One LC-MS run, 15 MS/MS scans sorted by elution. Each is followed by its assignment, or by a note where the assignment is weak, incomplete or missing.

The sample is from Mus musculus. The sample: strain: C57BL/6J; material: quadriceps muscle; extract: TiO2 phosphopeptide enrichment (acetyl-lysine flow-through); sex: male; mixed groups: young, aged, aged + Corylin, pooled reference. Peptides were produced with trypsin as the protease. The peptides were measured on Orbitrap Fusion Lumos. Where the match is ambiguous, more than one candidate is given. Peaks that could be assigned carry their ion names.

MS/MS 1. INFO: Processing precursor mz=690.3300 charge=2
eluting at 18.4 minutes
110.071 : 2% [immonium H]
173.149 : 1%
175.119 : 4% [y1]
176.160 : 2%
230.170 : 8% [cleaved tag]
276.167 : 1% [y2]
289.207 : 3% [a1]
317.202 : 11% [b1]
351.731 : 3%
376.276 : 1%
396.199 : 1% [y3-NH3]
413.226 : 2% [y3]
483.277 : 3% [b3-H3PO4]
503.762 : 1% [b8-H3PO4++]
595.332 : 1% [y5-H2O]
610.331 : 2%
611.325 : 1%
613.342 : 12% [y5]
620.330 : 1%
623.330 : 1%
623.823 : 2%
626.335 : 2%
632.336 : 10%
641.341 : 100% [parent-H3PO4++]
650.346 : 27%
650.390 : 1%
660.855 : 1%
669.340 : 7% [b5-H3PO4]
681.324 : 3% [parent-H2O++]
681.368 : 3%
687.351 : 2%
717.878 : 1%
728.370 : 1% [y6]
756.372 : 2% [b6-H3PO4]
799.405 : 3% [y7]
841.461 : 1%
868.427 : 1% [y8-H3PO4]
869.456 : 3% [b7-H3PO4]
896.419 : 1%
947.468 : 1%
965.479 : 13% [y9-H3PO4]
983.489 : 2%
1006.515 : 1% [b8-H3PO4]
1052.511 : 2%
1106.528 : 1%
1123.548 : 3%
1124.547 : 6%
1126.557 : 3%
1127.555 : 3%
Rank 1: [TMT6plex]-SPS[Phospho]ADSIHTR
P(correct): 0.95
Runners-up: [TMT6plex]-S[Phospho]PSADSIHTR (0.05)
Molecular formula: C51[13C]4H92N16[15N]O22P | Cleavages seen: 7 of 9 | Protein match: Phosphatidylinositide phosphatase SAC2 (Inpp5f, Q8CDA1) | Location: 941-950

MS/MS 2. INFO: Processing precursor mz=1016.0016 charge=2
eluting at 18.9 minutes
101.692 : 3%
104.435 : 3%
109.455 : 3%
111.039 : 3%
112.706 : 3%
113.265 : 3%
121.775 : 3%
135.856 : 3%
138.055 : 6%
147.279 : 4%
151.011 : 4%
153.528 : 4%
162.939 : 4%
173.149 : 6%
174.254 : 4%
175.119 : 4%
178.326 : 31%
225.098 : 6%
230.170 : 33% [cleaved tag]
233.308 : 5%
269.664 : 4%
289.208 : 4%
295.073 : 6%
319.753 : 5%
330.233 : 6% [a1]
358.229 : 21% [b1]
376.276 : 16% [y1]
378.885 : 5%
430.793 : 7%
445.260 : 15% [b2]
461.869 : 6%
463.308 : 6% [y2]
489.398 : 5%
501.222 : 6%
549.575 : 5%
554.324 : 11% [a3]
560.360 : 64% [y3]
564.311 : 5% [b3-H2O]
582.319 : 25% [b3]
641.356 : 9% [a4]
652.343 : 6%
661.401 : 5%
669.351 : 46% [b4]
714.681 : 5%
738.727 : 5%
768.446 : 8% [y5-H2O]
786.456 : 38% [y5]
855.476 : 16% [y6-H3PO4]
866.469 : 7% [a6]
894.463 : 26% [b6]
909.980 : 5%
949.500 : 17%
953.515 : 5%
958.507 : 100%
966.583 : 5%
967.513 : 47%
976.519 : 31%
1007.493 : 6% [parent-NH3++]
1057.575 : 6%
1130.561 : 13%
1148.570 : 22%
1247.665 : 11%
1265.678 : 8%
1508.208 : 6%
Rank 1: [TMT6plex]-QSHSPQPSS[Phospho]PEPSK[TMT6plex]
P(correct): 0.95
Runners-up: [TMT6plex]-QSHSPQPS[Phospho]SPEPSK[TMT6plex] (0.05)
Molecular formula: C78[13C]8H138N21[15N]2O31P | Cleavages seen: 9 of 13 | Protein match: Junctophilin-1 (Jph1, Q9ET80) | Location: 472-485

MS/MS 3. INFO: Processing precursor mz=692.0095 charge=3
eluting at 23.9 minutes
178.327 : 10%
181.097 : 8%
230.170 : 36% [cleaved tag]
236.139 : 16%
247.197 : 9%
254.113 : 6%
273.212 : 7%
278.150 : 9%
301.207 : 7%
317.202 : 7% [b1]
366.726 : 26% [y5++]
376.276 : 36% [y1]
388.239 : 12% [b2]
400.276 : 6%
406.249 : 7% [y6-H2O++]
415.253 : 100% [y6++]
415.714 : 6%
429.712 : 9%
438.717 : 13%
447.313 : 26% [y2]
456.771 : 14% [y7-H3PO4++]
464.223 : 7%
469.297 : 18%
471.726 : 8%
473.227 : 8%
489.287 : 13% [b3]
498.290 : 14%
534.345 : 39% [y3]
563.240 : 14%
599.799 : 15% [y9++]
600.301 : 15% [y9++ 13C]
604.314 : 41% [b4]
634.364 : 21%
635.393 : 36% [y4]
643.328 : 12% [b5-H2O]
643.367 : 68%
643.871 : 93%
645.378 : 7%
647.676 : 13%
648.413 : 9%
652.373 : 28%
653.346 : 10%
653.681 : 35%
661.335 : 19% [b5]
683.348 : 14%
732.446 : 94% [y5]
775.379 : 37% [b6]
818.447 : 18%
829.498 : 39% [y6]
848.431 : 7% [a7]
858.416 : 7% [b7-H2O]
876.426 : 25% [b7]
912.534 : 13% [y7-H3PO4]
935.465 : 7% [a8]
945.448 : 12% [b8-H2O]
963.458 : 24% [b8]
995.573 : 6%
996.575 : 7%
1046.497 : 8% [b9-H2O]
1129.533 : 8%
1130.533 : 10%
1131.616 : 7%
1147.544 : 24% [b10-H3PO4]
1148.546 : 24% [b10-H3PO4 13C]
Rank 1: [TMT6plex]-SATDGNTSTT[Phospho]PPTSAK[TMT6plex]
P(correct): 0.95
Molecular formula: C77[13C]8H143N20[15N]2O35P | Cleavages seen: 14 of 15 | Protein match: Cullin-4B (Cul4b, A2A432) | Location: 97-112

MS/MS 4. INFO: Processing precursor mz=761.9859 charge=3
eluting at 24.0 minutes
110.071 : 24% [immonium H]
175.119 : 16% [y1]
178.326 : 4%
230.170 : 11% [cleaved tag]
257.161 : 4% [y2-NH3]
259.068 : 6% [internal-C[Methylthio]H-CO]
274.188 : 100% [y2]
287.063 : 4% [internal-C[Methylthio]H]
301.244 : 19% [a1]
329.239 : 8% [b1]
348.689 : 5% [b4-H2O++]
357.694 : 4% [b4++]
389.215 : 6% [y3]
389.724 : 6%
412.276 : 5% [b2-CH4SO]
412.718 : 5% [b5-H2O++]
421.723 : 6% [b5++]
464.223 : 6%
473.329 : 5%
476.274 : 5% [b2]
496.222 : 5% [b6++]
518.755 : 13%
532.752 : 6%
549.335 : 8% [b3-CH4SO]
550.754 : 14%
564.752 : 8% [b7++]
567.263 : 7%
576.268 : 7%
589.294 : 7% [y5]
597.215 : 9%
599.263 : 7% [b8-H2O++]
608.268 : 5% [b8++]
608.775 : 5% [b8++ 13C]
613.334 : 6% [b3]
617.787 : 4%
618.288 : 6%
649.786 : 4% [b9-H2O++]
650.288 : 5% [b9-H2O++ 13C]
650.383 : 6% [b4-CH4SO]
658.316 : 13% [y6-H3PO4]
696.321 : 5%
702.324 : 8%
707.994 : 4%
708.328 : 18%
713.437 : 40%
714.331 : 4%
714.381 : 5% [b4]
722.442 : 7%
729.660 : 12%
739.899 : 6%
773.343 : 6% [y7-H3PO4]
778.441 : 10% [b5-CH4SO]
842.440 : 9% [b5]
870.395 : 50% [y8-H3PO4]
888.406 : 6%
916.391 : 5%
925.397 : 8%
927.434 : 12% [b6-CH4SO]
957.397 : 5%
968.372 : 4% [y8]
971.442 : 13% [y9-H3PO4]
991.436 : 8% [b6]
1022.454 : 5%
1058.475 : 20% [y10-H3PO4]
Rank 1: [TMT6plex]-VM[Oxidation]HTQC[Methylthio]HSTPDS[Phospho]AEDVR
P(correct): 0.99
Molecular formula: C85[13C]4H144N26[15N]O35PS3 | Cleavages seen: 13 of 16 | Protein match: Alpha-2-HS-glycoprotein (Ahsg, P29699) | Location: 127-143

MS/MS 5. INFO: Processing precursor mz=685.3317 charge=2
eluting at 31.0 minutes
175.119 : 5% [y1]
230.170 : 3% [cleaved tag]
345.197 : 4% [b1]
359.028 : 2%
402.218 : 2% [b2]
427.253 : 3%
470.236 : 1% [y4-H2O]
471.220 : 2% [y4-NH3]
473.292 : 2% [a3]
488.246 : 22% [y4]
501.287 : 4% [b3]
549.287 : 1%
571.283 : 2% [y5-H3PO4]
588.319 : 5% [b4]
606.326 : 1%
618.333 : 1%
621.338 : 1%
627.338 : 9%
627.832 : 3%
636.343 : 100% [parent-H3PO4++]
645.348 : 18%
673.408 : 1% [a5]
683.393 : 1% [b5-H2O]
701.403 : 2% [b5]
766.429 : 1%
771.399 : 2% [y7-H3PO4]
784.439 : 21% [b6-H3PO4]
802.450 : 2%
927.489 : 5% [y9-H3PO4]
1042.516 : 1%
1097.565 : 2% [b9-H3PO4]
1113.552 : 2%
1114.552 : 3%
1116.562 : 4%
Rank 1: [TMT6plex]-DGVSIT[Phospho]PSER
P(correct): 0.98
Molecular formula: C51[13C]4H94N14[15N]O23P | Cleavages seen: 7 of 9 | Protein match: Titin (Ttn, A2ASS6) | Location: 6910-6919

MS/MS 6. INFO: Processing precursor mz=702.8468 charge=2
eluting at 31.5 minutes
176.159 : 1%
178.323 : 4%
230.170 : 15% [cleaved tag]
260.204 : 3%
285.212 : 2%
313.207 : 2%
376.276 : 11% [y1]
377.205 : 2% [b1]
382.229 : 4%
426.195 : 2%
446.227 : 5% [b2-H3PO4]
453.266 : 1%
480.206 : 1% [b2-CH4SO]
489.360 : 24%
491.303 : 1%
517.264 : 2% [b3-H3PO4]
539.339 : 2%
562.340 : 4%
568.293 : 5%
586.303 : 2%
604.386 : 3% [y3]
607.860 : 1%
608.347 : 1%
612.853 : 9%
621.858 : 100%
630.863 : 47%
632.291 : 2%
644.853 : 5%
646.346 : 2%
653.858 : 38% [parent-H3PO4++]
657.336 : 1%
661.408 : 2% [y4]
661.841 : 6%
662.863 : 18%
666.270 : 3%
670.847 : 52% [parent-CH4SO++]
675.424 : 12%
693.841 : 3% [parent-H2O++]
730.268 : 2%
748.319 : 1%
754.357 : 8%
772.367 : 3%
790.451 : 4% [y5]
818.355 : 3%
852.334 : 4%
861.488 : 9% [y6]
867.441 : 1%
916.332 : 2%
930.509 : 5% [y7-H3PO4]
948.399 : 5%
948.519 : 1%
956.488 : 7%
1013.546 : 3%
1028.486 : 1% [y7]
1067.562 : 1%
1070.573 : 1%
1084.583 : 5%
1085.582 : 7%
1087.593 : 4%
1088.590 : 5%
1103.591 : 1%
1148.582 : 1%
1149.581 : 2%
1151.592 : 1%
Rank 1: [TMT6plex]-M[Oxidation]S[Phospho]AEGVEK[TMT6plex]
P(correct): 0.99
Molecular formula: C50[13C]8H100N11[15N]2O22PS | Cleavages seen: 6 of 7 | Protein match: Histone-lysine N-methyltransferase SETMAR (Setmar, Q80UJ9) | Location: 1-8

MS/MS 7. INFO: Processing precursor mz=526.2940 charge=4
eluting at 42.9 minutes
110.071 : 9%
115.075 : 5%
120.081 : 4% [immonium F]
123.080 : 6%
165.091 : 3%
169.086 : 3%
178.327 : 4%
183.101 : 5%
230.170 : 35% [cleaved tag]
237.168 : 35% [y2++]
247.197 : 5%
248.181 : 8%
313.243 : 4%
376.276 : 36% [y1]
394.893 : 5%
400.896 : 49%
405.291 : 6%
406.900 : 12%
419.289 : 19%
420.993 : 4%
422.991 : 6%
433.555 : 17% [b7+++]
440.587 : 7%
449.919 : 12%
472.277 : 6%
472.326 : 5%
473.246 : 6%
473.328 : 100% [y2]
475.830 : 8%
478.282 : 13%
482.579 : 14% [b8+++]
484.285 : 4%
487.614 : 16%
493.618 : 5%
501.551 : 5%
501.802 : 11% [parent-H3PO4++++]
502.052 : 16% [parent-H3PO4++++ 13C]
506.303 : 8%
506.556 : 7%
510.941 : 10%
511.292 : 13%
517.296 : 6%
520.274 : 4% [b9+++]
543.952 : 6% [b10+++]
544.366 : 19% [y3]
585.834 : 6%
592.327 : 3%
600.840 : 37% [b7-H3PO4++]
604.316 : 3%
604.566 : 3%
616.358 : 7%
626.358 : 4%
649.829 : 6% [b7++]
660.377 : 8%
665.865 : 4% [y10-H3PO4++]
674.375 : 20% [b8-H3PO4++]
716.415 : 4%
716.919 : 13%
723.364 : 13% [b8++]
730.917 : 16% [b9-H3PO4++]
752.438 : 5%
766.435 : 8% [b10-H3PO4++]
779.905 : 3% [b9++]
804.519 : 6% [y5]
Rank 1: [TMT6plex]-K[TMT6plex]SS[Phospho]REGDFLAPK[TMT6plex]
P(correct): 0.50
Runners-up: [TMT6plex]-K[TMT6plex]S[Phospho]SREGDFLAPK[TMT6plex] (0.50)
Protein match: Carbohydrate-responsive element-binding protein (Mlxipl, Q99MZ3) | Location: 194-205

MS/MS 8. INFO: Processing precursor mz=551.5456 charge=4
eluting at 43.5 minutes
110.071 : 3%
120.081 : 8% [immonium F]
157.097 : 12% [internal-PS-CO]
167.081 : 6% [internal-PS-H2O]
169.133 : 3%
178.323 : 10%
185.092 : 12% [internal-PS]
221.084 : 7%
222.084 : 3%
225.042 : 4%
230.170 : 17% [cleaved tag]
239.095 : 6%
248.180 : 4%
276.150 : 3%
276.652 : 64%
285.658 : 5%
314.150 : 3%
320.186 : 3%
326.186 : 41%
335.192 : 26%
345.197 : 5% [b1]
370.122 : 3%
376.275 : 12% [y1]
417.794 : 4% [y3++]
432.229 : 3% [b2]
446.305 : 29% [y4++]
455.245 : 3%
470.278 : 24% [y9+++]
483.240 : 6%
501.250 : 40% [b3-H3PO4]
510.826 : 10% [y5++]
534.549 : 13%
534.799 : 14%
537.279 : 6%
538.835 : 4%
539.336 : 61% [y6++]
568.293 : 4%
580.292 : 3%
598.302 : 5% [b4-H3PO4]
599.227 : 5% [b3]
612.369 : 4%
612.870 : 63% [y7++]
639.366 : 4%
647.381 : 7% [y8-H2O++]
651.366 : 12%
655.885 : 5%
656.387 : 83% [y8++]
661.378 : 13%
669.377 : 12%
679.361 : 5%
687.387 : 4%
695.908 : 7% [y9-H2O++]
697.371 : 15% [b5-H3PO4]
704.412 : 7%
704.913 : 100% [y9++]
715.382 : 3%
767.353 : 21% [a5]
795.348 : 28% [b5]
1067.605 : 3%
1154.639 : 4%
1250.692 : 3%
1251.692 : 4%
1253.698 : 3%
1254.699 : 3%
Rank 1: [TMT6plex]-DSS[Phospho]PVPSFGEGTK[TMT6plex]K[TMT6plex]
P(correct): 0.98
Molecular formula: C86[13C]12H159N19[15N]3O32P | Cleavages seen: 11 of 13 | Protein match: Family with sequence similarity 98, member C (Fam98c, E9PYD1) | Location: 127-140

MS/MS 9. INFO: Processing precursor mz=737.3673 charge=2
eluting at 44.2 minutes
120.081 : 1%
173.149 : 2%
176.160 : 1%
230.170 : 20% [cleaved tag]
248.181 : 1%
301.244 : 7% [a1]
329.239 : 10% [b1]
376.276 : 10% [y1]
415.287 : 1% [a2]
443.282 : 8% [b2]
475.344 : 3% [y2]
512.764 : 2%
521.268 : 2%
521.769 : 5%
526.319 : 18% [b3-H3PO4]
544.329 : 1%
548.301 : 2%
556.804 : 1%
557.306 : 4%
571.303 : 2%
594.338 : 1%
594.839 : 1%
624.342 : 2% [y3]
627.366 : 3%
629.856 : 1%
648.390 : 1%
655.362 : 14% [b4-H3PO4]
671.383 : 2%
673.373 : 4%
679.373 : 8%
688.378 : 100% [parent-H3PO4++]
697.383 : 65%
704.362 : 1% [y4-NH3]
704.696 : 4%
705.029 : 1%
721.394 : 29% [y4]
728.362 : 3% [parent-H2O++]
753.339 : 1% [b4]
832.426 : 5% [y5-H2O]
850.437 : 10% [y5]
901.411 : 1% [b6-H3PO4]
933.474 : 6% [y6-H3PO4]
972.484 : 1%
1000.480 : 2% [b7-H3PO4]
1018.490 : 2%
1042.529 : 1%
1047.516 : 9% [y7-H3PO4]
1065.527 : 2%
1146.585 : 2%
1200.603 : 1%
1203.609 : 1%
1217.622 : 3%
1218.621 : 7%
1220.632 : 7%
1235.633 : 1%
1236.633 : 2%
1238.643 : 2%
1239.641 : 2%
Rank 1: [TMT6plex]-VNT[Phospho]EPC[Methylthio]VK[TMT6plex]
P(correct): 0.99
Molecular formula: C54[13C]8H107N12[15N]2O20PS2 | Cleavages seen: 7 of 7 | Protein match: Titin (Ttn, A2ASS6) | Location: 30092-30099

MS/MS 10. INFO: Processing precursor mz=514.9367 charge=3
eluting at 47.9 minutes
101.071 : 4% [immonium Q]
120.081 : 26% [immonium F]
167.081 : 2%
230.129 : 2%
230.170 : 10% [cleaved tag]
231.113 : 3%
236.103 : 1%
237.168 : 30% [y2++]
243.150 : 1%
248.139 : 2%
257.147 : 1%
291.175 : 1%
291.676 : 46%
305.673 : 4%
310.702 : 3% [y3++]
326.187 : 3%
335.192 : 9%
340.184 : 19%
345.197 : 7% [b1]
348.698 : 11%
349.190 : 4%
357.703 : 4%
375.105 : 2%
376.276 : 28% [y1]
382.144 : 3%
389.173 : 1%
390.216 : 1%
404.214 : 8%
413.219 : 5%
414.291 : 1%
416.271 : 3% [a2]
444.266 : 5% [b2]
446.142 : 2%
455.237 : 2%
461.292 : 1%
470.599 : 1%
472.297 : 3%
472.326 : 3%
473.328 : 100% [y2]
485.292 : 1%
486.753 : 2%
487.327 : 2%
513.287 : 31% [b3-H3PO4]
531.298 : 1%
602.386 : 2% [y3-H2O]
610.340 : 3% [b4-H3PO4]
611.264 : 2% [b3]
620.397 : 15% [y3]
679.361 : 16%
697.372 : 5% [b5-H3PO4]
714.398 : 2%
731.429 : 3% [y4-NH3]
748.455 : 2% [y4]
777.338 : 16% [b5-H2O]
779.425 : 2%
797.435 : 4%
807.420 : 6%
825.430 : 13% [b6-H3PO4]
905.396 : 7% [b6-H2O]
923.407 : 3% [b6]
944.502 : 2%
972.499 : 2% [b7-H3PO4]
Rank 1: [TMT6plex]-DVS[Phospho]PSQFPK[TMT6plex]
P(correct): 0.99
Molecular formula: C61[13C]8H110N13[15N]2O22P | Cleavages seen: 7 of 8 | Protein match: Nascent polypeptide-associated complex subunit alpha, muscle-specific form (Naca, P70670) | Location: 927-935

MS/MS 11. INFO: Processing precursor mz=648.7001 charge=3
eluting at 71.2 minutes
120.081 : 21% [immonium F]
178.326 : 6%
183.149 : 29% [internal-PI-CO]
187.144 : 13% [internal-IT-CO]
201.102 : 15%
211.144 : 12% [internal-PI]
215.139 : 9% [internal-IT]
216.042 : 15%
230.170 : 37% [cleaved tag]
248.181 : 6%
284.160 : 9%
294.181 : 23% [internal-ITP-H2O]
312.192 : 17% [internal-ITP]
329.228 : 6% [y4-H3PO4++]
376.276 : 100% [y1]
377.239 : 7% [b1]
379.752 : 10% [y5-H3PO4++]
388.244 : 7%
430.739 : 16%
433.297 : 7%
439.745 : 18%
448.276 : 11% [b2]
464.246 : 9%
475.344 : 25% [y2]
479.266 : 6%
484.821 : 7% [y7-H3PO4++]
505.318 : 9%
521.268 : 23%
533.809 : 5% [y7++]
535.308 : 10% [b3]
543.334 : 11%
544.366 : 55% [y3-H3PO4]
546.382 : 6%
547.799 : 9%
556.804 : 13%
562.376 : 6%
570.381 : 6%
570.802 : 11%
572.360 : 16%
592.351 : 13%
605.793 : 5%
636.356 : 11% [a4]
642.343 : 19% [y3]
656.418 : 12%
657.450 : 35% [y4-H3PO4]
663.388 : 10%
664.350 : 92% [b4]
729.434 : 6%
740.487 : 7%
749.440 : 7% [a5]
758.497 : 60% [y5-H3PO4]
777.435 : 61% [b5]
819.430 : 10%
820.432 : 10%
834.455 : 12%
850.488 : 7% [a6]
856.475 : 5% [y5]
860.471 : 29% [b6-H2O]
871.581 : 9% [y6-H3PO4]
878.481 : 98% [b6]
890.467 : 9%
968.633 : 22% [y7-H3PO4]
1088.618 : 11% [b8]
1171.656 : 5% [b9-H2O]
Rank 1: [TMT6plex]-FASEITPITIS[Phospho]VK[TMT6plex]
P(correct): 0.99
Molecular formula: C81[13C]8H149N16[15N]2O27P | Cleavages seen: 10 of 12 | Protein match: Acetyl-CoA acetyltransferase, mitochondrial (Acat1, Q8QZT1) | Location: 228-240

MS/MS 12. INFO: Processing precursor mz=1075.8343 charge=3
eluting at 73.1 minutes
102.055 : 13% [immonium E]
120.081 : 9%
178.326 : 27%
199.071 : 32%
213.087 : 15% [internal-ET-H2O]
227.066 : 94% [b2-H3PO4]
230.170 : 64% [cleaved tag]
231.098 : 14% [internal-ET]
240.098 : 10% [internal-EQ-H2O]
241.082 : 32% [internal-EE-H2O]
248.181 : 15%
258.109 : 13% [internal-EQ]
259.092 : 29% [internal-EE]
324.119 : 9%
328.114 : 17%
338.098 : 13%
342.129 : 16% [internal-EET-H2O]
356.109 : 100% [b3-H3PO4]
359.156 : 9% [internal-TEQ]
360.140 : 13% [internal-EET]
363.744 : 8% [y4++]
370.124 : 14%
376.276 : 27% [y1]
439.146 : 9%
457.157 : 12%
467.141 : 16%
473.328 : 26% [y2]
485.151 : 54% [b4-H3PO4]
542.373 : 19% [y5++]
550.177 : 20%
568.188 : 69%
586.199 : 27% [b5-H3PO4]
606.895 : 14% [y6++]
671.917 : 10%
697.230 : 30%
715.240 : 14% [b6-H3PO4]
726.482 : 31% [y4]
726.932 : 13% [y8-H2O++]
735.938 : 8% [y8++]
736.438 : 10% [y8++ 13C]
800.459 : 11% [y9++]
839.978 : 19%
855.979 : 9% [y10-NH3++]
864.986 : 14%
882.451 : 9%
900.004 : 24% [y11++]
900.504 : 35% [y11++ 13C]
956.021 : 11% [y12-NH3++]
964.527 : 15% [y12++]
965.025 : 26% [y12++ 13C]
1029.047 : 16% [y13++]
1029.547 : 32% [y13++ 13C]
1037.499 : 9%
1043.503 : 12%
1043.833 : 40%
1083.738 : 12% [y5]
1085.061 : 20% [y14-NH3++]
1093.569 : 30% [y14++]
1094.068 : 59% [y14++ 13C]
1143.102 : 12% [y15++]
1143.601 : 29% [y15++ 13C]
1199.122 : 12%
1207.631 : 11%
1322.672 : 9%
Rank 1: [Acetyl]-S[Phospho]DEETEQVEEEAQEEEEK[TMT6plex]PRPK[TMT6plex]
P(correct): 0.99
Molecular formula: C125[13C]8H212N31[15N]2O57P | Cleavages seen: 12 of 21 | Protein match: Isoform B4e17 of Troponin T, fast skeletal muscle (Tnnt3, Q9QZ47-12) | Location: 2-23

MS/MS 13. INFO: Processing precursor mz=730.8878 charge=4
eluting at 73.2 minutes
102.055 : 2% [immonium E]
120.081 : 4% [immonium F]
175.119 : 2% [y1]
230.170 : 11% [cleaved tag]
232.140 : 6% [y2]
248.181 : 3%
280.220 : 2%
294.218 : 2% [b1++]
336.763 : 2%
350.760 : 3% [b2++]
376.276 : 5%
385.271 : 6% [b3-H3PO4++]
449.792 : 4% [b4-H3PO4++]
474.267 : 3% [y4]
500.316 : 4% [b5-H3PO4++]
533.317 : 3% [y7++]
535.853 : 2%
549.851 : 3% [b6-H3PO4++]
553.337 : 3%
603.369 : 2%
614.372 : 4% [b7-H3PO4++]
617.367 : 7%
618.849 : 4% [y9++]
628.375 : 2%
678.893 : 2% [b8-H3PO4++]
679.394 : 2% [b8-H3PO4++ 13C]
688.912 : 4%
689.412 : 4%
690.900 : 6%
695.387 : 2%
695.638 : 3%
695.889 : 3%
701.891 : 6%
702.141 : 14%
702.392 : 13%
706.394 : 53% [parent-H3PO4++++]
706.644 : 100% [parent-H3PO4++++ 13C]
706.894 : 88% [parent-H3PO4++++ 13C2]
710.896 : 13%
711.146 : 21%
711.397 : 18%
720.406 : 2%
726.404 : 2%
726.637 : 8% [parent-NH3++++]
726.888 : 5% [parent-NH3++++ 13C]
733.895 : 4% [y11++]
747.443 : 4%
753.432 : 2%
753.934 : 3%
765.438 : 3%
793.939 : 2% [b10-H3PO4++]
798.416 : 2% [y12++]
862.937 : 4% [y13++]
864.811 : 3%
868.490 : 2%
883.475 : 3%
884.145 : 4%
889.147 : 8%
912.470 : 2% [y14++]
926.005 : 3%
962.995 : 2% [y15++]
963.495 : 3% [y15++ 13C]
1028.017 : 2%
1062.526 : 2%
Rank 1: [TMT6plex]-K[TMT6plex]LS[Phospho]ETVEETEGNSFK[TMT6plex]LEGR
P(correct): 0.99
Molecular formula: C115[13C]12H210N28[15N]3O44P | Cleavages seen: 12 of 18 | Protein match: Titin (Ttn, A2ASS6) | Location: 9142-9160

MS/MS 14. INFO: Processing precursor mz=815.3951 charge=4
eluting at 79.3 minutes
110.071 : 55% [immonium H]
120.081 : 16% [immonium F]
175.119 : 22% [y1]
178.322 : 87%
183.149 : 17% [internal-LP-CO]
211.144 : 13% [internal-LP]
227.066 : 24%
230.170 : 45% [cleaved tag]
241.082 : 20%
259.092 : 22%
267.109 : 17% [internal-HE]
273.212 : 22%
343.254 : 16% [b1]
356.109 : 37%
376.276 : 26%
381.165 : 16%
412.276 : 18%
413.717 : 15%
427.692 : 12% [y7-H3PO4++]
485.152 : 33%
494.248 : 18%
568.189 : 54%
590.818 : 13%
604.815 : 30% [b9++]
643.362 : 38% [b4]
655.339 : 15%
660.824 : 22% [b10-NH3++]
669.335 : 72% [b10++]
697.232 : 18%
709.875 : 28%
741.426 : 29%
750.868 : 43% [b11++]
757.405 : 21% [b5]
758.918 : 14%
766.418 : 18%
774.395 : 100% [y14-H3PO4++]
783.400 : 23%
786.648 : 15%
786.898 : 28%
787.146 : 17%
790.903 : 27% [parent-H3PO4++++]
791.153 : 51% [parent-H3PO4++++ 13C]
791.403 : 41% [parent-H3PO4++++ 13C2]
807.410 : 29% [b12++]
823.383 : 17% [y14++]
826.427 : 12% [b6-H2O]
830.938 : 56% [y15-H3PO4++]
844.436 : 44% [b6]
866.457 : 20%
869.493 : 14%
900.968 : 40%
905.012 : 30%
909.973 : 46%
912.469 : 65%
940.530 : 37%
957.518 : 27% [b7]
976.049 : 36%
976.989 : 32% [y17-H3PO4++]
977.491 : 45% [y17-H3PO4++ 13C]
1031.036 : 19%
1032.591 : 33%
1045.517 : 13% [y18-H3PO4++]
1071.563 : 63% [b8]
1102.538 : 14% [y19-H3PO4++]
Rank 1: [TMT6plex]-IANDNSLNHEYLPILGLAEFRSC[Methylthio]AS[Phospho]R
P(correct): 0.55
Runners-up: [TMT6plex]-IANDNSLNHEYLPILGLAEFRS[Phospho]C[Methylthio]ASR (0.40)
Protein match: Aspartate aminotransferase, cytoplasmic (Got1, P05201) | Location: 61-86

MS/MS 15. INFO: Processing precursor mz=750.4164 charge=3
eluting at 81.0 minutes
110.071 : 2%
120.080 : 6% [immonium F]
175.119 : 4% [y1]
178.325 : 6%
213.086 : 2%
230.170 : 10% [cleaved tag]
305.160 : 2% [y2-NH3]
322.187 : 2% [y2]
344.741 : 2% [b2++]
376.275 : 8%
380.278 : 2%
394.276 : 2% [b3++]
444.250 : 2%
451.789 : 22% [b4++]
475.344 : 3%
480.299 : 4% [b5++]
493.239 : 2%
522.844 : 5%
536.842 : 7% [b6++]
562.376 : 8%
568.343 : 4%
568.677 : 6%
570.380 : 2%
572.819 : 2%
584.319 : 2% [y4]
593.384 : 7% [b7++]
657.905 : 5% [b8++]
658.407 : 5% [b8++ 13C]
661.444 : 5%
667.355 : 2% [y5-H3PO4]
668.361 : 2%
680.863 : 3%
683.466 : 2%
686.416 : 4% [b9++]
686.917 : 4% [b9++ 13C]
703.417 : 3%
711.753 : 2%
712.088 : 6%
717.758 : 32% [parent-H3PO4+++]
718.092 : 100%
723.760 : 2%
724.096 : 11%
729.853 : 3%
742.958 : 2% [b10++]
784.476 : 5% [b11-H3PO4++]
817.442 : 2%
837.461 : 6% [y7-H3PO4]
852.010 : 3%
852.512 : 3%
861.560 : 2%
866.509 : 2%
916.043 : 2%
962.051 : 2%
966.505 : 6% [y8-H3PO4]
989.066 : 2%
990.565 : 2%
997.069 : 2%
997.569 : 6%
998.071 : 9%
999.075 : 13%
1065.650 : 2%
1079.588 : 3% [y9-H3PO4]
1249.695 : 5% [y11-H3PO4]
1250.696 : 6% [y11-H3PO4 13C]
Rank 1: [TMT6plex]-TK[TMT6plex]VDGLLEGLT[Phospho]YVFR
P(correct): 0.99
Molecular formula: C95[13C]8H168N21[15N]2O30P | Cleavages seen: 12 of 14 | Protein match: Titin (Ttn, A2ASS6) | Location: 16750-16764